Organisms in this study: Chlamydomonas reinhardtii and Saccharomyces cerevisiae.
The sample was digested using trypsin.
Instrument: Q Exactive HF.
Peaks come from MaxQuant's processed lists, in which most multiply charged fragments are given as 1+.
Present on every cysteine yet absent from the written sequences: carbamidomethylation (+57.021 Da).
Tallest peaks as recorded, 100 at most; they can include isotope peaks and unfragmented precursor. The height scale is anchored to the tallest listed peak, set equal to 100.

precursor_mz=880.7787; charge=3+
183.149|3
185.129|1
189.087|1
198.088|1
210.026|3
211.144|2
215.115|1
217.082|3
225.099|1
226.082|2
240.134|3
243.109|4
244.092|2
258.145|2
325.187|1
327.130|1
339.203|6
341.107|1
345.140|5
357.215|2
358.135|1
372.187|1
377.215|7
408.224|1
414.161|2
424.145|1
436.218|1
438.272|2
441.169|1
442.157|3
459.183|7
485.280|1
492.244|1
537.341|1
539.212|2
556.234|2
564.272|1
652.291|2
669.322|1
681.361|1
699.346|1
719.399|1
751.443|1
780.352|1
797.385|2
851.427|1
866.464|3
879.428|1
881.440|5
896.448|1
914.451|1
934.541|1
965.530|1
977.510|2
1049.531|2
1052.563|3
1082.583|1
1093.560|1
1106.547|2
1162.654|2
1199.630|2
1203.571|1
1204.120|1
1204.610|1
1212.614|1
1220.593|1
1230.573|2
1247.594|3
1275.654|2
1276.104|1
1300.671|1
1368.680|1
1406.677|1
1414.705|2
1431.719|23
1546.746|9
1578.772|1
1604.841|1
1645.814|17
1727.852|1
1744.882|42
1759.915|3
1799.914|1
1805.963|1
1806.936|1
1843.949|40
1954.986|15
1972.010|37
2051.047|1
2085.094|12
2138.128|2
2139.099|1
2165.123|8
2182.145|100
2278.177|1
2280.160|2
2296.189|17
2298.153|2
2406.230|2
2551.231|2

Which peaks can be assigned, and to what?
183.149 -> internal PI-CO, 185.129 -> internal AI, 189.087 -> a2, 211.144 -> internal PI, 215.115 -> internal QN-CO, 217.082 -> b2, 243.109 -> internal QN, 244.092 -> internal DQ, 325.187 -> internal NPI, 327.130 -> b3-H2O, 339.203 -> internal PIQ, 345.140 -> b3, 358.135 -> internal DQN, 377.215 -> y3, 438.272 -> internal PIQV, 441.169 -> b4-H2O, 442.157 -> b4-NH3, 459.183 -> b4, 492.244 -> y4, 537.341 -> internal PIQVV, 539.212 -> b5-NH3, 556.234 -> b5, 652.291 -> b6-NH3, 669.322 -> b6, 780.352 -> b7-NH3, 797.385 -> b7, 896.448 -> b8, 977.510 -> b9-H2O, 1204.120 -> y22-NH3²⁺, 1230.573 -> y11-NH3, 1247.594 -> y11, 1431.719 -> y13, 1546.746 -> y14, 1645.814 -> y15, 1727.852 -> y16-NH3, 1744.882 -> y16, 1843.949 -> y17, 1954.986 -> y18-NH3, 1972.010 -> y18, 2085.094 -> y19, 2165.123 -> y20-NH3, 2182.145 -> y20, 2278.177 -> y21-H2O, 2296.189 -> y21, 2406.230 -> y22-H2O

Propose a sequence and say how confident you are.
TDQNPIQVVVDAITNTGPREDTTR
Posterior probability: 99%